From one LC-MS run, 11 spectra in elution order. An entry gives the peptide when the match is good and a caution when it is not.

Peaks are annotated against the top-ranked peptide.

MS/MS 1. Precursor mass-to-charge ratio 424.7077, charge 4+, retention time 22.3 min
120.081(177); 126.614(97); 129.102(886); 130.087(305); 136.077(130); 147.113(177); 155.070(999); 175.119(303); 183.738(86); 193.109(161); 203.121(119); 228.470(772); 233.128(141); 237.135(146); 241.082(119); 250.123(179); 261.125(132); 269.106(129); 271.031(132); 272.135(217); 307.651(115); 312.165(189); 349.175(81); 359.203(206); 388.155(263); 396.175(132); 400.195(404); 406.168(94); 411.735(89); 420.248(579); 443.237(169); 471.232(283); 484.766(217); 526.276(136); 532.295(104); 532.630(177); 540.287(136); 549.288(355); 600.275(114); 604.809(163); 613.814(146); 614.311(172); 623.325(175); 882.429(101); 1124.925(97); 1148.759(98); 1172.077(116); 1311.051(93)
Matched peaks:
y1-H2O+	129.102
y1-NH3+	130.087
immonium Y	136.077
y1+	147.113
y2+	250.123
b2+	269.106
y5++	312.165
b3-H2O+	388.155
b3+	406.168
y4+	526.276
y5+	623.325
Best hit: HMHVHTSDKPYLCK (0.60); or HMHVHTSDKPYICK (0.30)

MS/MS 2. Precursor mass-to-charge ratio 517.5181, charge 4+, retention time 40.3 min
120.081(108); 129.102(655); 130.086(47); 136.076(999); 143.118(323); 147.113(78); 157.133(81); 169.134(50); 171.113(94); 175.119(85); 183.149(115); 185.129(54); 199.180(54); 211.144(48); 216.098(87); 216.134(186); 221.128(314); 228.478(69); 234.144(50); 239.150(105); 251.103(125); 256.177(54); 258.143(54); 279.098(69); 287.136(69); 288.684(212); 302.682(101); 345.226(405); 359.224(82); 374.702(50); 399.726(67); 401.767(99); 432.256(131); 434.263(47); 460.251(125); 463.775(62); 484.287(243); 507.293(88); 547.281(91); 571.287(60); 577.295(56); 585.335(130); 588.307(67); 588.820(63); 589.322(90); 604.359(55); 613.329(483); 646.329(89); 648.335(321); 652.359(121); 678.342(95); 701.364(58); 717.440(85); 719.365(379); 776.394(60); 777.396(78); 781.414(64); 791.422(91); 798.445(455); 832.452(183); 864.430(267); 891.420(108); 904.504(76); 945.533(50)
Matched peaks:
b2-NH3++	120.081
y1-H2O+	129.102
y1-NH3+	130.086
immonium Y	136.076
y1+	147.113
internal-PI-CO	183.149
internal-PI	211.144
internal-SK	216.134
b2-NH3+	239.150
internal-YS	251.103
b2+	256.177
y2-NH3+	258.143
internal-YD	279.098
y7++	399.726
y4+	460.251
y8++	463.775
b4+	484.287
y9++	507.293
y5-NH3+	571.287
a5+	585.335
y5+	588.307
y10++	588.820
y10++ isotope	589.322
b5+	613.329
y11++	646.329
b6+	776.394
y7-NH3+	781.414
y7+	798.445
b7+	891.420
Best hit: VRIDEYDYSKPIQGQQK (0.99)
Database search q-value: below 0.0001; Source protein: Succinate dehydrogenase [ubiquinone] flavoprotein subunit, mitochondrial (SDHA, P31040)
Probable second peptide in the scan: HGKAPILIATDVASR [z=3] - y1+ 175.119, y4+ 432.256, y5+ 547.281, b6+ 604.359, y6+ 648.335, b7+ 717.440, y7+ 719.365, y8+ 832.452, y9+ 945.533

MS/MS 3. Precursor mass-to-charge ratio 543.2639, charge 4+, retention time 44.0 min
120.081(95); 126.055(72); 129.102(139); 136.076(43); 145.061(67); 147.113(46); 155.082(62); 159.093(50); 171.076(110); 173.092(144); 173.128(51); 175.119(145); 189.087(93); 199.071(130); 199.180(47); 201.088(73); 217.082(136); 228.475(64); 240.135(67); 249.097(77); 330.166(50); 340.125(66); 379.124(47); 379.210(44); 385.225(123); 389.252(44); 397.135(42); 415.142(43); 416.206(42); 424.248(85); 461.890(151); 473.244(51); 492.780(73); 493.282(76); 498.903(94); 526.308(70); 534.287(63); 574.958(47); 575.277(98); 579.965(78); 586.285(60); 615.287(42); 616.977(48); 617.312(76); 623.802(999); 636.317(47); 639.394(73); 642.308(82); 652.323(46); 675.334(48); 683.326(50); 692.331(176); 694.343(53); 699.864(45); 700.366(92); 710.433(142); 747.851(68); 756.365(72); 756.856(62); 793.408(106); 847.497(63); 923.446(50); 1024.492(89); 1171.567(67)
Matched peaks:
immonium F	120.081
y1+	175.119
a2+	189.087
b2-H2O+	199.071
b2+	217.082
internal-SEL	330.166
internal-LQH	379.210
b4-H2O+	415.142
y11+++	416.206
y12+++	461.890
y8++	473.244
y10++	575.277
y15+++	579.965
y11-NH3++	615.287
y11++	623.802
y12-H2O++	683.326
y12++	692.331
y13-NH3++	747.851
y13++	756.365
Best hit: ESSELLQHPCTPSGERPFR (0.90)
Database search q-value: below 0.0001; Source protein: Zinc finger protein 319 (ZNF319, Q9P2F9)
Probable second peptide in the scan: SGVSDHWALDDHHALHLTR [z=4] - b2+ 145.061, y3+ 389.252, y4+ 526.308, y5+ 639.394, y6+ 710.433

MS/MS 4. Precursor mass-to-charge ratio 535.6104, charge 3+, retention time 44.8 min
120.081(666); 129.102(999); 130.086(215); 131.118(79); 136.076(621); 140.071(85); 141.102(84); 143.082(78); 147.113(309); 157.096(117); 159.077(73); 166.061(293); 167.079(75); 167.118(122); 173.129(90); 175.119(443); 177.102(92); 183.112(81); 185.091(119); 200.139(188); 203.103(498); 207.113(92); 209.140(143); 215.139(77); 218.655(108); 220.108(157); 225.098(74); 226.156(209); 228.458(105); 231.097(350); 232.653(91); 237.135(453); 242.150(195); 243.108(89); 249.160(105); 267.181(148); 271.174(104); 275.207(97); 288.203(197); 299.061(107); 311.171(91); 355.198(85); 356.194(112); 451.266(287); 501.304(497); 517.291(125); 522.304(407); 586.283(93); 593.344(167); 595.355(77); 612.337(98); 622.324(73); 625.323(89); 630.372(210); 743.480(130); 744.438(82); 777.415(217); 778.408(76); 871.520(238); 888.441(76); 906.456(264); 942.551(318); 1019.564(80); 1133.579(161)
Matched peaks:
immonium F	120.081
y1-H2O+	129.102
y1-NH3+	130.086
y1+	147.113
a2+	203.103
b2+	231.097
y4-H2O++	242.150
internal-EPK	355.198
internal-IQN	356.194
y4+	501.304
b5+	586.283
y5-H2O+	612.337
y10-H2O++	622.324
y6+	777.415
y7-H2O+	888.441
y7+	906.456
y9+	1133.579
Best hit: TEIQNIEFEPKEK (0.98)
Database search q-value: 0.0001; Source protein: E3 ubiquitin-protein ligase SHPRH (SHPRH, Q149N8)
Probable second peptide in the scan: KAQLIVGWR [z=2] - y1+ 175.119, b2+ 200.139, y4+ 517.291, y5+ 630.372, y7+ 871.520, y8+ 942.551

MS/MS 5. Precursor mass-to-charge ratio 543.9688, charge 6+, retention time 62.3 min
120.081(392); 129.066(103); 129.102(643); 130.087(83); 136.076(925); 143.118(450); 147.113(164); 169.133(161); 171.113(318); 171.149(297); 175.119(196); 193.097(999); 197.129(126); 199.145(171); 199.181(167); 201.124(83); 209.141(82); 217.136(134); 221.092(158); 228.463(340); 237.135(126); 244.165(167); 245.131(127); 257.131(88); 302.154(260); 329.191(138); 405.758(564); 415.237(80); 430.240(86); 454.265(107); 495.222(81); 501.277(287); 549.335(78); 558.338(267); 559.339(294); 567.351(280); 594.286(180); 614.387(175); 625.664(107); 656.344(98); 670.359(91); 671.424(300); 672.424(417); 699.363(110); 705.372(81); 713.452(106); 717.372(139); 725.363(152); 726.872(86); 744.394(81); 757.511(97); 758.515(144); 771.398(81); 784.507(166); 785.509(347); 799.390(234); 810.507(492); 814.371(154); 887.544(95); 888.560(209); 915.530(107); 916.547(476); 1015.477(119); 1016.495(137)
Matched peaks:
immonium F	120.081
y1-H2O+	129.102
y1-NH3+	130.087
immonium Y	136.076
y1+	147.113
a2+	193.097
b2+	221.092
y2+	244.165
y7++	405.758
internal-PVEK	454.265
internal-EEVH	495.222
internal-PVEKL	567.351
y5+	614.387
y6+	713.452
y7+	810.507
b7+	814.371
Best hit: GYEEVHVPALKPKPFGSEEQLLPVEKLPK (0.90)
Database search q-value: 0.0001; Source protein: U5 small nuclear ribonucleoprotein 200 kDa helicase (SNRNP200, O75643)
Probable second peptide in the scan: AVMLIQAAIR [z=2] - b2+ 171.113, y1+ 175.119, b3+ 302.154, b4+ 415.237, y5+ 558.338, y6+ 671.424, y7+ 784.507

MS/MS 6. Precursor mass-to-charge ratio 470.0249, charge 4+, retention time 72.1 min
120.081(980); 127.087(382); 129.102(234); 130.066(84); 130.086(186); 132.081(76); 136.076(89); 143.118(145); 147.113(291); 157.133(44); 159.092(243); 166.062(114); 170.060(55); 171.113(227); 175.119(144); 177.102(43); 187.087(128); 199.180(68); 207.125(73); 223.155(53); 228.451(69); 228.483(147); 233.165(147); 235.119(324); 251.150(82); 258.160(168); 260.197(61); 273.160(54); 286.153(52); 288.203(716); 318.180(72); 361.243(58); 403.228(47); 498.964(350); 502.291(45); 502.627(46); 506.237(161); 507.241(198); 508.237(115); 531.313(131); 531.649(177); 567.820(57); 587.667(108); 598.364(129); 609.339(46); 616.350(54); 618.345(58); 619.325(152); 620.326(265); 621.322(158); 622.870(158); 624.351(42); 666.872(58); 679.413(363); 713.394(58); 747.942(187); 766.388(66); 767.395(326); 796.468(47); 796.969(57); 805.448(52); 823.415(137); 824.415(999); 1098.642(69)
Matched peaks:
immonium F	120.081
y1-H2O+	129.102
y1-NH3+	130.086
y1+	147.113
immonium W	159.092
a2+	258.160
y2+	260.197
b2+	286.153
y3+	361.243
y7++	403.228
y13+++	498.964
y14+++	531.313
y14+++ isotope	531.649
y5-NH3+	620.326
y11++	622.870
y12++	679.413
y13++	747.942
y14++	796.468
y14++ isotope	796.969
y7+	805.448
Best hit: VWPHLALRVPAFETLK (0.98)
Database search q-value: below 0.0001; Source protein: FAD-dependent oxidoreductase domain-containing protein 1 (FOXRED1, Q96CU9)

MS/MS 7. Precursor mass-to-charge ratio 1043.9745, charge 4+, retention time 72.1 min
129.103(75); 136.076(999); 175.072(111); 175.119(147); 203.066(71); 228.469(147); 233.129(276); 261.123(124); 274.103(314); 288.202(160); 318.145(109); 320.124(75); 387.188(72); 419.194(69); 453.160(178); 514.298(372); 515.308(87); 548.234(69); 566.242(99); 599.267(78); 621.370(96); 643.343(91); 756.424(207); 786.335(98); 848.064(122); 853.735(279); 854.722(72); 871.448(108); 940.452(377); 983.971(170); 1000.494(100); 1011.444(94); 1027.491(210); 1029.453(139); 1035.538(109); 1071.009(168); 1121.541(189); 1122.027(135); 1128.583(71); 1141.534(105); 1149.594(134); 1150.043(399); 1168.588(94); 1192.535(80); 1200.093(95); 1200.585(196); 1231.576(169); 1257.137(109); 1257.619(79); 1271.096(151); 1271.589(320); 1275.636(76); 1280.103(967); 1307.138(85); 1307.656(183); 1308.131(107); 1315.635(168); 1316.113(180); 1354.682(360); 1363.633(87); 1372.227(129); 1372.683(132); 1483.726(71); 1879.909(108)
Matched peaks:
immonium Y	136.076
b2+	175.072
y1+	175.119
internal-PY-CO	233.129
internal-PY	261.123
y2+	288.202
internal-PYG	318.145
b3-H2O+	320.124
internal-EKE	387.188
internal-SYAP	419.194
b4+	453.160
y4+	514.298
b5-H2O+	548.234
b5+	566.242
internal-PEKED	599.267
y5+	643.343
y6+	756.424
b7+	786.335
y23+++	853.735
y7+	871.448
y16++	940.452
y17++	983.971
y8+	1000.494
b10-H2O+	1011.444
y18++	1027.491
b10+	1029.453
y19++	1071.009
y20++	1121.541
y9+	1128.583
y21-NH3++	1141.534
y21++	1150.043
b11+	1192.535
y22++	1231.576
y10+	1257.619
y23-H2O++	1271.096
y23-NH3++	1271.589
y23++	1280.103
y24++	1315.635
y11+	1354.682
y12+	1483.726
y16+	1879.909
Best hit: SSYDLGYTAAYTSYAPYGTSSSPANNEPEKEDLEPEIR (0.99)
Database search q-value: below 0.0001; Source protein: Homeobox protein DLX-2 (DLX2, Q07687)

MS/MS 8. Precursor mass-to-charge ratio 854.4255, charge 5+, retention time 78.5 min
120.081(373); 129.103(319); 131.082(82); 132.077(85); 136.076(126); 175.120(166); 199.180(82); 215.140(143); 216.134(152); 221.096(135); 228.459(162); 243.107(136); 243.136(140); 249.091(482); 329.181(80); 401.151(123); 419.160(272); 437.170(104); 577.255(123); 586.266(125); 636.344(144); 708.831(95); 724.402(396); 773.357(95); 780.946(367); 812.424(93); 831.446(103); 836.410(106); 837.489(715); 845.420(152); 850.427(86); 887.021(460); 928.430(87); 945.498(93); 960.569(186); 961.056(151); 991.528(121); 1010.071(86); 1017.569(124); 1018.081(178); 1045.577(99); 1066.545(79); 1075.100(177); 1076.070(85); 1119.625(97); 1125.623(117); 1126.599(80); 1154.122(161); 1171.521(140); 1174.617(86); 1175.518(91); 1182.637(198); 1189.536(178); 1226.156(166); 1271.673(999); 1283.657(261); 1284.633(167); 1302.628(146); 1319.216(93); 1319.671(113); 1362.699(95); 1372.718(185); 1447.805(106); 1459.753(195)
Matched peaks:
immonium F	120.081
y1+	175.120
a2+	215.140
internal-SK	216.134
b2+	243.136
internal-ISQ	329.181
b12-H2O++	586.266
b14++	708.831
y12++	724.402
y13++	780.946
y14++	837.489
y15++	887.021
b9+	928.430
y16++	960.569
y8+	991.528
y17++	1017.569
y18++	1075.100
y9+	1119.625
y19++	1125.623
y20++	1154.122
b12-H2O+	1171.521
y21++	1182.637
b12+	1189.536
y22++	1226.156
y23++	1283.657
b13+	1302.628
y25++	1362.699
y12+	1447.805
Best hit: LESKPSNGDSSSINQSADSGGTDNFVLISQLKEEVMSLKR (0.99)
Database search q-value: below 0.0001; Source protein: Protein FAM76B (FAM76B, Q5HYJ3)

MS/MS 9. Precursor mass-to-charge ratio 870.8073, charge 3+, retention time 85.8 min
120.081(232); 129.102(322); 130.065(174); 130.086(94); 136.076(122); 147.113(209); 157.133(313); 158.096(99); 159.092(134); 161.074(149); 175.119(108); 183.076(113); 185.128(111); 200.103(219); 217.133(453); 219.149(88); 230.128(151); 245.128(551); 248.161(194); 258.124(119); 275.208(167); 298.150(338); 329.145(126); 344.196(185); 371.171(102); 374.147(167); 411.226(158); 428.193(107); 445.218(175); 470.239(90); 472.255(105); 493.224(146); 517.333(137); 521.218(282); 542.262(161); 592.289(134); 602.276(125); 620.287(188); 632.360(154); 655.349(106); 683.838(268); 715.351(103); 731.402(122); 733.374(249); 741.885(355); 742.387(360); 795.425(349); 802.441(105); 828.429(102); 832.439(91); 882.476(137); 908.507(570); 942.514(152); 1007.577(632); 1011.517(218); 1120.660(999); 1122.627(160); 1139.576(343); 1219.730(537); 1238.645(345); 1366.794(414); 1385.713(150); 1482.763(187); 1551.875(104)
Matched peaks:
y1-H2O+	129.102
y1-NH3+	130.086
y1+	147.113
b2-NH3+	183.076
b2+	200.103
y2+	248.161
b3+	329.145
y3-H2O+	344.196
y8+	731.402
y9+	802.441
b15-NH3++	832.439
Best hit: AQELGLVELLEKEEVQAGVAAANTK (0.90)
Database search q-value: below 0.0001; Source protein: Ras GTPase-activating-like protein IQGAP3 (IQGAP3, Q86VI3)
Probable second peptide in the scan: GMGGAFVLVLYDEIKK [z=2] - y2+ 275.208, b5+ 374.147, y4+ 517.333, b6+ 521.218, b7+ 620.287, y5+ 632.360, b8+ 733.374, y6+ 795.425, y7+ 908.507, y8+ 1007.577, y9+ 1120.660, y10+ 1219.730, y11+ 1366.794, y14+ 1551.875

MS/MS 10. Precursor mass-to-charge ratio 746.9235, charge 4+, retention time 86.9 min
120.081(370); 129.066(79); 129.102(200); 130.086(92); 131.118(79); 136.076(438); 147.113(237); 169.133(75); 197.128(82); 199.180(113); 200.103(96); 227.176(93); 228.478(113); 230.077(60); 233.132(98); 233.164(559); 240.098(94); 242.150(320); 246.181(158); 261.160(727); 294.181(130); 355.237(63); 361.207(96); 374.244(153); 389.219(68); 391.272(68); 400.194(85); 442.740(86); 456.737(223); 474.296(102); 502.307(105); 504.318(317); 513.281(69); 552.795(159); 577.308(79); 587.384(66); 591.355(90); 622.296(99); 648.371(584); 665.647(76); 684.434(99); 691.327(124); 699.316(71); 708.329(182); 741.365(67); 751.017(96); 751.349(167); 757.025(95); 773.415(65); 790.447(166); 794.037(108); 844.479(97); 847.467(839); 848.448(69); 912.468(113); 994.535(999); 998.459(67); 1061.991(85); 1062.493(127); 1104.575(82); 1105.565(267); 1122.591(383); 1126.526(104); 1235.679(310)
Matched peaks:
y1-H2O+	129.102
y1-NH3+	130.086
immonium Y	136.076
y1+	147.113
y2+	246.181
b6++	400.194
b7++	456.737
y4+	474.296
b8++	513.281
b10++	577.308
y5+	587.384
y6+	684.434
b7+	912.468
Best hit: HVRYENLIAGVSGGVLSNLALHPLDLVK (0.90)
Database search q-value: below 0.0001; Source protein: Solute carrier family 25 member 32 (SLC25A32, Q9H2D1)

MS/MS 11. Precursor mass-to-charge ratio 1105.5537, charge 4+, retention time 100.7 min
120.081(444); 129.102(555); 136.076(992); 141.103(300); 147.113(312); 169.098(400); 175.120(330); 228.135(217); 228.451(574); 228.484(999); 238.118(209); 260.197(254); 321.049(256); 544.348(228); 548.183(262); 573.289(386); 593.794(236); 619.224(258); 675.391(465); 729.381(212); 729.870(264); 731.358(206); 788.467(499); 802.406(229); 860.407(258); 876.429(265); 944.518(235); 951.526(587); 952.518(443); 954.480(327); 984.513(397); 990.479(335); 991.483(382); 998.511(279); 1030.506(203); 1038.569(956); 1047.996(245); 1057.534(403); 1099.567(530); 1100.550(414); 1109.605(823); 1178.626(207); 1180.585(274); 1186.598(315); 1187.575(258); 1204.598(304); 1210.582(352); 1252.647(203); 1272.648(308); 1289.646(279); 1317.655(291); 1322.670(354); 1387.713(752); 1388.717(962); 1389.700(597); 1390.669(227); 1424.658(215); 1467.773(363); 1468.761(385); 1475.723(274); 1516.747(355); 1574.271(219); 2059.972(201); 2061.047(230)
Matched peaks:
immonium F	120.081
y1-H2O+	129.102
immonium Y	136.076
internal-PA-CO	141.103
y1+	147.113
internal-PA	169.098
internal-QV	228.135
y2+	260.197
y5+	544.348
b11-H2O++	593.794
y6+	675.391
b7+	729.381
b14-NH3++	729.870
y7+	788.467
y8+	951.526
b19++	1030.506
y9+	1038.569
b10+	1057.534
y10+	1109.605
b22++	1178.626
y21++	1180.585
b11-H2O+	1186.598
b11-NH3+	1187.575
b11+	1204.598
y11+	1272.648
b12+	1317.655
b25-NH3++	1322.670
y12+	1387.713
b13+	1388.717
b14+	1475.723
y13+	1516.747
b29++	1574.271
Best hit: AESLQVTRGDFLASLENDIKPAFGTNQEDYASYIMNGIIK (0.90)
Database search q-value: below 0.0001; Source protein: Vesicle-fusing ATPase (NSF, P46459)

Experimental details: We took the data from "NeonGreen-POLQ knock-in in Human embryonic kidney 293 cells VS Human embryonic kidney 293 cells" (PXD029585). Sample from Homo sapiens. Pull-down of endogenously NeonGreen-tagged DNA polymerase theta (Polθ) from nuclear extracts of HEK-293T knock-in cells to identify its binding partners, compared with the same beads incubated in extracts of untagged parental HEK cells. The study addresses how Polθ repairs DNA double-strand breaks in mitosis and interacts with homologous recombination proteins; three independent experiments were analysed. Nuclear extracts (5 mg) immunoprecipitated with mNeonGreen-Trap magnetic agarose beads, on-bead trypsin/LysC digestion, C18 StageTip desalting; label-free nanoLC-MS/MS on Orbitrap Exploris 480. Sample conditions: strain: HEK-293T; material: nuclear extract; extract: mNeonGreen-Trap immunoprecipitation. Protease: trypsin. Precursors were fragmented using HCD; instrument: Orbitrap Exploris 480.